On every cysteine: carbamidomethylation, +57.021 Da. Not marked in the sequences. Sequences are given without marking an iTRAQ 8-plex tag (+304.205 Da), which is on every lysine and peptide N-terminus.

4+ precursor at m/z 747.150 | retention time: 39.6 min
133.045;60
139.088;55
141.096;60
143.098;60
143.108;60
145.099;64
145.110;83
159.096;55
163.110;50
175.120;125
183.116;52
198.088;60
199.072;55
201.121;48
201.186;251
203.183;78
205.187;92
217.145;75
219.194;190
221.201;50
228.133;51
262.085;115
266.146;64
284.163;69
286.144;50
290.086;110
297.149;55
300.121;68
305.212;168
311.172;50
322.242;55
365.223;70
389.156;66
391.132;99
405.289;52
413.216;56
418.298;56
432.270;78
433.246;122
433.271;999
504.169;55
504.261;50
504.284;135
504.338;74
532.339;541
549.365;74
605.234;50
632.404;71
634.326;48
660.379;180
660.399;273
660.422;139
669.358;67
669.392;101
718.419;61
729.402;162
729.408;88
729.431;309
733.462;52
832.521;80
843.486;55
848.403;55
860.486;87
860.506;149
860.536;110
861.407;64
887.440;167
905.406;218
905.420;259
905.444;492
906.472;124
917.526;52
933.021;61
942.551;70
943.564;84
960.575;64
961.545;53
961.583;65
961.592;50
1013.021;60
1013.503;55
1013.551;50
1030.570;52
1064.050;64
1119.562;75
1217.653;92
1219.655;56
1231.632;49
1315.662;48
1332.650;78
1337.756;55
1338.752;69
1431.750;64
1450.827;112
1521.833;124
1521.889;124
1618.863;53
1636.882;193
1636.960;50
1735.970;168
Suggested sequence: QVQSLTCEVDALKGTNESLER - confident
PTMs: only the fixed ones | Theoretical neutral mass: 2984.5698 Da | Protein: Vimentin (VIM, A0ABI7YXG4)
Labelled peaks:
- y1, 175.120
- y4, 504.284
- y7, 848.403
- y8, 905.444
- y9, 1337.756
- y9^2+, 669.358
- y10, 1450.827
- y11, 1521.833
- y12, 1636.882
- y13, 1735.970
- y15^2+, 1013.021
- b1, 433.271
- b2, 532.339
- b3, 660.399
- b5, 860.506
- b6, 961.545
- y12-H2O, 1618.863
- b4-H2O, 729.408
- b5-NH3, 843.486
- b6-H2O, 943.564
- a2, 504.338
- a3, 632.404
- a5, 832.521
- imm. C(cam), 133.045
- intact tag, 305.212
- y9 M+1, 1338.752

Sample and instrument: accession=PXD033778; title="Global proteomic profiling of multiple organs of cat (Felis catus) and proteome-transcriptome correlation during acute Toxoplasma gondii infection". Derived from Felis catus. Recorded for this sample: time: 7 days post-infection. Protease: trypsin. Measurements were performed with TripleTOF 5600 as the instrument.